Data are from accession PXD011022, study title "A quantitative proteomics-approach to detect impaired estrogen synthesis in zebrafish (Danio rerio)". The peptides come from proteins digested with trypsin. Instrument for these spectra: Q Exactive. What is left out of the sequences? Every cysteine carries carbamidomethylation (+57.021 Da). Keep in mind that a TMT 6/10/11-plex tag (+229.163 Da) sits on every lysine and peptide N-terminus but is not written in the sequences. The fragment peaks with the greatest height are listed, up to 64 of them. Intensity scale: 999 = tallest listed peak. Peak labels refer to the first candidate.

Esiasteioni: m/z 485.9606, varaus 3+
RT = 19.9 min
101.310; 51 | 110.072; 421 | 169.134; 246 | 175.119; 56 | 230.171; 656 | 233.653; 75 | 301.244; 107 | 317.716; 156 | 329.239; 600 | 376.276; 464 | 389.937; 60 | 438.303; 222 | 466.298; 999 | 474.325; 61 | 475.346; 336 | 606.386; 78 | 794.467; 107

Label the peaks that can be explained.
| m/z | ion |
|---|---|
| 110.072 | immonium H |
| 230.171 | whole tag |
| 233.653 | b2^2 |
| 301.244 | a1 |
| 329.239 | b1 |
| 376.276 | y1 |
| 438.303 | a2 |
| 466.298 | b2 |
| 475.346 | y2 |
| 606.386 | y3 |
| 794.467 | y5 |

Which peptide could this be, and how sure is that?
VHPVSTMVK, almost certain

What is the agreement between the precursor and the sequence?
The m/z calculates to 485.9634, so the error is -5.9 ppm.

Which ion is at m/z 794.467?
m/z 794.467 is labelled y5, which refers to the last 5 residues (STMVK), charge 1+.

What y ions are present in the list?
y1, y2, y3 and y5.

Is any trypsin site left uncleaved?
The peptide contains none.